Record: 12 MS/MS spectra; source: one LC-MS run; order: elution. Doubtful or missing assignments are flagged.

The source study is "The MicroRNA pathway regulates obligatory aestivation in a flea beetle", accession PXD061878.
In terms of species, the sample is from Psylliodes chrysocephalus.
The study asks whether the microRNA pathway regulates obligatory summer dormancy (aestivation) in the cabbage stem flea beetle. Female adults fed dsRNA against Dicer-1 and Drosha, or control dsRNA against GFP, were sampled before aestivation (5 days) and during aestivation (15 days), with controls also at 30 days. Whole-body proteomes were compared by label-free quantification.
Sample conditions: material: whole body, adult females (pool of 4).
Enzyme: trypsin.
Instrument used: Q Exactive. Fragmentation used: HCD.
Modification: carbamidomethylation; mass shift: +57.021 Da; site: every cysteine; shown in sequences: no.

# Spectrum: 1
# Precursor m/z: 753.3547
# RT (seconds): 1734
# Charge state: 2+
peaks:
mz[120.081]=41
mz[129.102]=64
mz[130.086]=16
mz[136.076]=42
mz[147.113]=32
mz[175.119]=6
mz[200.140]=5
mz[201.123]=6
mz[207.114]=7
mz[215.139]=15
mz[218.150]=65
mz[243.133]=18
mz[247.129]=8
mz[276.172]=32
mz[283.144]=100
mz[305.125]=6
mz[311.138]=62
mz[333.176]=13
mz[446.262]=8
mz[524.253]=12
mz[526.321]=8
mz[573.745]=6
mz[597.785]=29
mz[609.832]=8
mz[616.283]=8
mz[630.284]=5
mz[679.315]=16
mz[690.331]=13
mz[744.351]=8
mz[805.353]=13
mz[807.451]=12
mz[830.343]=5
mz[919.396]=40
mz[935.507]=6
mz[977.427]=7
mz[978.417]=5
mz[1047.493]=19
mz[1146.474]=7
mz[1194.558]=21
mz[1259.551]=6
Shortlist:
1. FYFKNDEDLDAK picked at isotope +1	high
Labelled peaks: a2 283.144, y2 218.150, y1-H2O 129.102, b2 311.138, imm. Y 136.076, imm. F 120.081, y8 919.396, y1 147.113, int FK 276.172, y10(2+) 597.785, y10 1194.558, y9 1047.493, y1-NH3 130.086, y11(2+) 679.315, y3 333.176, y7 805.353, y6 690.331, y9(2+) 524.253, y4 446.262, y2-NH3 201.123, y2-H2O 200.140

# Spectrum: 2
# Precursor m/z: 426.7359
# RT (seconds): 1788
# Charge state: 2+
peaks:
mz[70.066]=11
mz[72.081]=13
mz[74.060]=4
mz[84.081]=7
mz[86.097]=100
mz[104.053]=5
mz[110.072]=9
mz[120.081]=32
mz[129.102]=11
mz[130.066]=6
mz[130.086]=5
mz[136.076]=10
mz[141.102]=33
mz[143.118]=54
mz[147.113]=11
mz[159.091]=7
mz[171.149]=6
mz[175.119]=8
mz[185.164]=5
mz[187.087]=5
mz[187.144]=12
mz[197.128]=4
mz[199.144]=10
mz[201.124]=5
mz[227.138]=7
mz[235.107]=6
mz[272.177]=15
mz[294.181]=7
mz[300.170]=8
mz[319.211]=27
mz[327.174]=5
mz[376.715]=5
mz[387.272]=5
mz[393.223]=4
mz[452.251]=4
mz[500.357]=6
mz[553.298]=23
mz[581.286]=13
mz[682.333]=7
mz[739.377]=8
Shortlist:
1. IWTGTFK	fairly high
Labelled peaks: imm. L/I 86.097, imm. F 120.081, y5 553.298, a2 272.177, y1 147.113, y1-H2O 129.102, y6 739.377, b2 300.170, y2 294.181, imm. K-NH3 84.081, imm. W 159.091, y1-NH3 130.086, imm. T 74.060, y4 452.251

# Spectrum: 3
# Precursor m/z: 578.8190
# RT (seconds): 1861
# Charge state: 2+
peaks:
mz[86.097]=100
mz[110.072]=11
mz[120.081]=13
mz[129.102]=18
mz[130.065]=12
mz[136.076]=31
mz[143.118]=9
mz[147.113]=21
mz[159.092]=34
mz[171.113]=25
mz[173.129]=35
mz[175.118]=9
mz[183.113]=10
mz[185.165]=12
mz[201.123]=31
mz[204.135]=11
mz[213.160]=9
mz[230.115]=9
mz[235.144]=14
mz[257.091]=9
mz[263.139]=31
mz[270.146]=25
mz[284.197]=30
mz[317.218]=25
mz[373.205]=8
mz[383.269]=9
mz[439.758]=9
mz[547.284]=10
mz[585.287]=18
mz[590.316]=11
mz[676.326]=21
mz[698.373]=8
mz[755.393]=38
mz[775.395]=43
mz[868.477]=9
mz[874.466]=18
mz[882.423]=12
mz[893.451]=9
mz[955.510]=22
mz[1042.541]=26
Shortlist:
1. ISSLGISYSTK picked at isotope +1	high
Labelled peaks: imm. L/I 86.097, y7 755.393, a2 173.129, imm. Y 136.076, b2 201.123, int LGI 284.197, y10 1042.541, int LG 171.113, b3-H2O 270.146, y9 955.510, y1 147.113, y5 585.287, y1-H2O 129.102, b2-H2O 183.113, y8 868.477, int LG-CO 143.118, y6 698.373

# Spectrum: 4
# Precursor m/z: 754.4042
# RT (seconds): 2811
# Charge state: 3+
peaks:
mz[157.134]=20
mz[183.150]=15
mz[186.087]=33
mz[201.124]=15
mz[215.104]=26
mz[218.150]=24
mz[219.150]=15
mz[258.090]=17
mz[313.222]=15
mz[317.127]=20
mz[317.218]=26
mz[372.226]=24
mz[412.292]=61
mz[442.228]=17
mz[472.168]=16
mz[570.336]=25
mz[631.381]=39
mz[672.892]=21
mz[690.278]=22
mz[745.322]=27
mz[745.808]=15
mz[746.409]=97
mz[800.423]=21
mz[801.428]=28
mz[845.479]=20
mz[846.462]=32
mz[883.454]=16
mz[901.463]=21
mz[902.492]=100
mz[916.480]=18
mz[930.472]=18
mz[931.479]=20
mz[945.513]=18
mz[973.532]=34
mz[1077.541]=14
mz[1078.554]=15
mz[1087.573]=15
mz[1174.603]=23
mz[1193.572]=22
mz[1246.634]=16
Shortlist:
1. ALKVPCMTIASNAGVDGASVVAK picked at isotope +2	high
Labelled peaks: y10 902.492, y8 746.409, b4 412.292, y7 631.381, y11 973.532, int NA 186.087, b7+i 801.428, int VD 215.104, y3 317.218, y2 218.150, y13 1174.603, b8 901.463, b7 800.423, y9 845.479, a2 157.134, int PC 258.090, b8-H2O(2+) 442.228, b8-H2O 883.454, y12 1087.573, b3 313.222, y2-NH3 201.124

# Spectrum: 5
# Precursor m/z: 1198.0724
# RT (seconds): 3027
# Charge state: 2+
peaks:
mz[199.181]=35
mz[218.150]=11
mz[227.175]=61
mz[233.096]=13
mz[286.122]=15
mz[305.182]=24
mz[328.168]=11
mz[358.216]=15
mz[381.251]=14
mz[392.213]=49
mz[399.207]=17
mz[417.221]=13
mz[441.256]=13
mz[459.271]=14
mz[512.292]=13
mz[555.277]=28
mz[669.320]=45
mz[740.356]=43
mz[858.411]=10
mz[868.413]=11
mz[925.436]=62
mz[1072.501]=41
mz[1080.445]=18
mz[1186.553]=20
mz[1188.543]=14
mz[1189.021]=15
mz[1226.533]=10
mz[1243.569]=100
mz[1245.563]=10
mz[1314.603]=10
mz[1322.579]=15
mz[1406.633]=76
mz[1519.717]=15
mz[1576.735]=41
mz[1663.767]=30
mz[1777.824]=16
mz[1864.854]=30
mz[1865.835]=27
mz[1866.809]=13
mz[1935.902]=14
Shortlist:
1. IIMTASNSGLYGNFGQANYSSAK picked at isotope +1	high
Labelled peaks: y12 1243.569, y13 1406.633, y9 925.436, b2 227.175, y4 392.213, y6 669.320, y7 740.356, y10 1072.501, y15 1576.735, a2 199.181, y18 1864.854, y16 1663.767, y5 555.277, y3 305.182, y11 1186.553, y17 1777.824, y14 1519.717, b3 358.216, y19 1935.902, b5-H2O 512.292, b4-H2O 441.256, int MT 233.096, y2 218.150, y8 868.413, y12-NH3 1226.533, b9-NH3 858.411

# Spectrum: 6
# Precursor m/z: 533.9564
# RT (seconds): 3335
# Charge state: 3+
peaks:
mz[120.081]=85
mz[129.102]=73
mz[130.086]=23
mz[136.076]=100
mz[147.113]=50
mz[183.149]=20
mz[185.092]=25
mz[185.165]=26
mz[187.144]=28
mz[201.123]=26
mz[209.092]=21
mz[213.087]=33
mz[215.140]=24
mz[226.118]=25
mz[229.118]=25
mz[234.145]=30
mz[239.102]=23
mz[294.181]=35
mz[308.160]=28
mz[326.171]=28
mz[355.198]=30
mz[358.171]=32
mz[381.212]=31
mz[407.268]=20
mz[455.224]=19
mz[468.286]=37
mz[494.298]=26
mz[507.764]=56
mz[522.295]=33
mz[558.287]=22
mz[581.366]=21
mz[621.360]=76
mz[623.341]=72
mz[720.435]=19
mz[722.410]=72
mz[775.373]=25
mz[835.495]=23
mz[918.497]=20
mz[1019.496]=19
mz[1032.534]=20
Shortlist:
1. PGSIIIPFSGAFEHK	medium
Labelled peaks: imm. F 120.081, y1-H2O 129.102, y11(2+) 623.341, y1 147.113, b5 468.286, b4 355.198, y7 775.373, y1-NH3 130.086, b6 581.366, y9 1019.496

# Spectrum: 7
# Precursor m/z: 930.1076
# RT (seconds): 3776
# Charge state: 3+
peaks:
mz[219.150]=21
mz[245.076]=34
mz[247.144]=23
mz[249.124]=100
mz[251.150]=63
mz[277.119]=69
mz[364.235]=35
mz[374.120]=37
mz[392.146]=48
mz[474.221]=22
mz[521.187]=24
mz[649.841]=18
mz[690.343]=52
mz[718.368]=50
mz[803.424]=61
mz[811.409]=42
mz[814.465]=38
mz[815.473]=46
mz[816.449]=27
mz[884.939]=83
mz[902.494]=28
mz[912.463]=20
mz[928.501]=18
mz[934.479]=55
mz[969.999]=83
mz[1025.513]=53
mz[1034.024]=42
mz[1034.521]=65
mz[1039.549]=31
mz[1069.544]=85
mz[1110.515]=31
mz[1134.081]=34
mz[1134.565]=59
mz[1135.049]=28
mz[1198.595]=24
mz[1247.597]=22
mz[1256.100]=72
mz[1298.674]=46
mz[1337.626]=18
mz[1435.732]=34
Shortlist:
1. FEDEEAQAVFWHSTAHVLGESLER picked at isotope +1	high
Labelled peaks: a2 249.124, y19(2+) 1069.544, y17(2+) 969.999, y15(2+) 884.939, y22(2+) 1256.100, b2 277.119, y18(2+)+i 1034.521, y7 803.424, y16(2+) 934.479, y18-NH3(2+) 1025.513, y6 690.343, y13(2+) 718.368, b3 392.146, y12 1298.674, y14(2+) 811.409, y18(2+) 1034.024, int EDE 374.120, y13 1435.732, int ED 245.076, y9 1039.549, y8 902.494, b4 521.187, y21(2+) 1198.595, int VF 247.144, y22-NH3(2+) 1247.597, int VF-CO 219.150, y12(2+) 649.841

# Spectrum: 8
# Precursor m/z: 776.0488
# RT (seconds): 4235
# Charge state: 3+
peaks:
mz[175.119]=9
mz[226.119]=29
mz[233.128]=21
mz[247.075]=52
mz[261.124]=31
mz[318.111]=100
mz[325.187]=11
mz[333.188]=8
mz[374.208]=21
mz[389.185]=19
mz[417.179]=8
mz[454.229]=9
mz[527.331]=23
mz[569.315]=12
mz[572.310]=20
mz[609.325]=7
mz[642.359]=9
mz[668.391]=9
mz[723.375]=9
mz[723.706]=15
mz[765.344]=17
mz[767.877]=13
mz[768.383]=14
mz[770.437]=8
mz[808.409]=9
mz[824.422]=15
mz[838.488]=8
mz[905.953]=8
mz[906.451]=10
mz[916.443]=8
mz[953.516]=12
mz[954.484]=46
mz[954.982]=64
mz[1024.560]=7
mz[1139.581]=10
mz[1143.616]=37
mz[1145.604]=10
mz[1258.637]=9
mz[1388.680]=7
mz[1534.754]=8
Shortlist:
1. MDAVPYLFEDPEFKDAPLAR picked at isotope +2	high
Labelled peaks: b3 318.111, y16(2+)+i 954.982, b2 247.075, y16(2+) 954.484, y10 1143.616, int PY 261.124, y5 527.331, int PY-CO 233.128, int PYL 374.208, y10(2+) 572.310, a4 389.185, int PYLFED 765.344, y14(2+) 824.422, y13(2+)+i 768.383, y13(2+) 767.877, y15(2+)+i 906.451, y11 1258.637, y1 175.119, y6 642.359, b4 417.179, y13 1534.754, y15(2+) 905.953

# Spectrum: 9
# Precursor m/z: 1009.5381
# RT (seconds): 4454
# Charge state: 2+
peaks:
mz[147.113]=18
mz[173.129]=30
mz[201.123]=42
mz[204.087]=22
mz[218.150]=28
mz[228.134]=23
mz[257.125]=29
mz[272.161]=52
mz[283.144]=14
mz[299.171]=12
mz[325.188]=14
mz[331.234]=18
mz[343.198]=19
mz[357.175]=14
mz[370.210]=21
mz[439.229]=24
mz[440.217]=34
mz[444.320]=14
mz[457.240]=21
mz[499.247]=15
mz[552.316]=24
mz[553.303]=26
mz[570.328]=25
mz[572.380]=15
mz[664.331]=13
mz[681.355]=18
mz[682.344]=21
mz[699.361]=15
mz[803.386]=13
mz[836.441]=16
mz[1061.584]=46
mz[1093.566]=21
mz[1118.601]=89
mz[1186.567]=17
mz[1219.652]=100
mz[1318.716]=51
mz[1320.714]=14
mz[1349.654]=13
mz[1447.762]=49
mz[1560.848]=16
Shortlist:
1. SIAANLEVTGPFNMQLIAK picked at isotope +1	fairly high
Labelled peaks: y11 1219.652, y10 1118.601, b3 272.161, y12 1318.716, y13 1447.762, y9 1061.584, b2 201.123, b5-NH3 440.217, a2 173.129, int AAN 257.125, y2 218.150, b6-NH3 553.303, b6 570.328, b5-H2O 439.229, b6-H2O 552.316, int NL 228.134, int IAAN 370.210, b5 457.240, b7-NH3 682.344, b4 343.198, y3 331.234, b7-H2O 681.355, y1 147.113, y14 1560.848, y5 572.380, b7 699.361, y4 444.320, int NLE 357.175, b4-H2O 325.188, int ANL 299.171

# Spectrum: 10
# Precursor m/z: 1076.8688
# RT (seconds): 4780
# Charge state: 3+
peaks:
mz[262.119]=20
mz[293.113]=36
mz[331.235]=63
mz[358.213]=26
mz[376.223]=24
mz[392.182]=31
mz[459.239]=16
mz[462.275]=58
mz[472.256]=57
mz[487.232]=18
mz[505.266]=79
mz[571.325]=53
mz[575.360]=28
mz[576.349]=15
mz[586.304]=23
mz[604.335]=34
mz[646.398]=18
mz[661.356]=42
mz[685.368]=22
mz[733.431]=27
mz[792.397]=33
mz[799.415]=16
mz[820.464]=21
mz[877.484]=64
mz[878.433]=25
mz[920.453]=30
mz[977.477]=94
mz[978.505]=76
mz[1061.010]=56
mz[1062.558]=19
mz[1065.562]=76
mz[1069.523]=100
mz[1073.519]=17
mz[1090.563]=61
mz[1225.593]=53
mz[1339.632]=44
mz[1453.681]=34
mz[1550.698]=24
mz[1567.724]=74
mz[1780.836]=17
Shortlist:
1. VIYEVGMQGIPIFNVNNNCSTGSSALMLAK picked at isotope +1	high
Labelled peaks: y20(2+) 1069.523, b9 977.477, b4 505.266, y11 1065.562, y15 1567.724, y9 877.484, y3 331.235, b10 1090.563, y4 462.275, int PIFN 472.256, y20-NH3(2+) 1061.010, int PIFNV 571.325, y12 1225.593, y13 1339.632, b6 661.356, int YE 293.113, b5 604.335, y14 1453.681, b7 792.397, int YEV 392.182, b8 920.453, y5 575.360, y7 733.431, b3-H2O 358.213, y15-NH3 1550.698, b3 376.223, int PIFNVN 685.368, y8 820.464, int FN 262.119, y6 646.398, y17 1780.836

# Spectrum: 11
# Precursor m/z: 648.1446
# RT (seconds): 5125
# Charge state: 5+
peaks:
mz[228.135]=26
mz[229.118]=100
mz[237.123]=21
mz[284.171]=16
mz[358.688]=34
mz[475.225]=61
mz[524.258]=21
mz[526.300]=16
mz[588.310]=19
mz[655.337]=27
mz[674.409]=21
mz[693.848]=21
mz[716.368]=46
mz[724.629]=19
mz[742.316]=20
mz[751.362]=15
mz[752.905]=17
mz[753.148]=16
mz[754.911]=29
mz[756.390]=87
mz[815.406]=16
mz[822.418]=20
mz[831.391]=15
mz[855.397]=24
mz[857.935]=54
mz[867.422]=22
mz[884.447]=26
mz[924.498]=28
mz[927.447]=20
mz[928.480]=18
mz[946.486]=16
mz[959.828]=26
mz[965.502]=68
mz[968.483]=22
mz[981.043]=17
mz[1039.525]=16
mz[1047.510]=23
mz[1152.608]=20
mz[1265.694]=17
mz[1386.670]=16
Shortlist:
1. IDLGGDFEHVILALLKDPLEYQTEELHK picked at isotope +1	fairly high
Labelled peaks: b2 229.118, y6 756.390, y25(3+) 965.502, y5 655.337, y7 884.447, int LGG 228.135, y8 1047.510, y7-NH3 867.422, y8(2+) 524.258, y11(2+) 693.848, y2 284.171, y13(2+) 815.406, y4 526.300, y24(3+) 946.486, y12(2+) 751.362

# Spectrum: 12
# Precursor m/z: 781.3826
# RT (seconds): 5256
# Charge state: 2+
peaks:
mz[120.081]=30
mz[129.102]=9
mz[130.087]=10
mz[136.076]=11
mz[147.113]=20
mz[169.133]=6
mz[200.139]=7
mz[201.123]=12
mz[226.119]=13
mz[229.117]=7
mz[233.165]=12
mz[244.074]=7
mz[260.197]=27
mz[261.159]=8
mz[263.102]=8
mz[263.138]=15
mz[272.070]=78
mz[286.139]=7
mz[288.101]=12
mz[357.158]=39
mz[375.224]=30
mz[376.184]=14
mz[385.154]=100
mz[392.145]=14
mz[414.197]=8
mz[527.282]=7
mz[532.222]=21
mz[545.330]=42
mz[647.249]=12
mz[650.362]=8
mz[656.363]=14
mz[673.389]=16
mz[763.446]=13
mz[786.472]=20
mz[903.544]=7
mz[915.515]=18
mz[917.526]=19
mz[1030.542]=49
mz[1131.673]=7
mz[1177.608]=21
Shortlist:
1. CQ[-17.0265]LFDELQGLDIK	medium
Labelled peaks: b3 385.154, b2 272.070, y9 1030.542, y5 545.330, a3 357.158, imm. F 120.081, y3 375.224, y2 260.197, y10 1177.608, b4 532.222, y1 147.113, y7 786.472, y8 915.515, y6 673.389, int FDE 392.145, y6-NH3 656.363, int LFD 376.184, int LF-CO 233.165, int LD-CO 201.123, b5 647.249, y1-NH3 130.087, y1-H2O 129.102, int FD 263.102, int LF 261.159, int QGLD 414.197, a2 244.074, int GLD 286.139, int LD 229.117